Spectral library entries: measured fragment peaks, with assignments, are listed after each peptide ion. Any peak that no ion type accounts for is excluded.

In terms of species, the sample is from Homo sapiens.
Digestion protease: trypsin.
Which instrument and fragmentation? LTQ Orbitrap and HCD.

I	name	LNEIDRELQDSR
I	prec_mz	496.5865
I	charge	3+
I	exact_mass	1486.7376
m/z Int. Ion
175.119 11 y(1)
211.108 13 b(2)-17
228.134 13 b(2)
262.152 77 y(2)
377.181 12 y(3)
452.241 17 y(7)^2+
509.750 24 y(8)^2+
566.294 28 y(9)^2+
630.815 47 y(10)^2+
679.328 25 y(11)-17^2+
687.839 100 y(11)^2+
//
Certainty: firm, 99%